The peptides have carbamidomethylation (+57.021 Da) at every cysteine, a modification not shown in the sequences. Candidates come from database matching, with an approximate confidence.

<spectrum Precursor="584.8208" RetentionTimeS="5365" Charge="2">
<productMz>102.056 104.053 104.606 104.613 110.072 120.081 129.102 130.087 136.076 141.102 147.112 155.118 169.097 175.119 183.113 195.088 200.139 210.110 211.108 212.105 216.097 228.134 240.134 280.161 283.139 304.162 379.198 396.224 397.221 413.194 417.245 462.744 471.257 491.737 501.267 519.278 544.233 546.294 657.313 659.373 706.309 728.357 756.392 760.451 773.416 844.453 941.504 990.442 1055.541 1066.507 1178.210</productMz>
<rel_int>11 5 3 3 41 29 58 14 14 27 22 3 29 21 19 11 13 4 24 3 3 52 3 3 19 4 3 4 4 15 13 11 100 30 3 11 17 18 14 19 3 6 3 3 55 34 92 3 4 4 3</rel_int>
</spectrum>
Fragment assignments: 175.119 [y1 +R]; 304.162 [y2 +E]; 417.245 [y3 +L]; 546.294 [y4 +E]; 659.373 [y5 +L]; 773.416 [y6 +N]; 844.453 [y7 +A]; 941.504 [y8 +P]; 471.257 [y8^2]; 1055.541 [y9 +N]; 228.134 [b2 +LN]; 396.224 [b4 +PA]; 756.392 [y6-17]; 462.744 [y8-17^2]; 519.278 [y9-18^2]; 211.108 [b2-17]; 379.198 [b4-17]; 200.139 [a2]; 141.102 [int(PA-28)]; 169.097 [int(PA)]; 212.105 [int(NP)]; 283.139 [int(NPA)]; 102.056 [E immonium]
Peptide matches:
1) LNPANLELER - 0.99
Precursor mass error: +1.9 ppm
Explained intensity: 63%
Bond coverage: 9 of 9
Precursor neutral mass: 1167.627 Da
Residues whose order the peaks leave open: none
Further peaks fit a co-eluting peptide: HGAFMLAFDLKDEKK/3 at m/z 583.97, with 147.112 [y1]; 195.088 [b2]; 413.194 [b4]; 544.233 [b5]; 657.313 [b6]; 728.357 [b7]

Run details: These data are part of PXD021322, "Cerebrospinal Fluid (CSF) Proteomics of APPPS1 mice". The sample material stems from Mus musculus. Conditions of this sample: material: cerebrospinal fluid; time: adult. Enzymatic digestion was performed using trypsin. Setup: Q Exactive, HCD.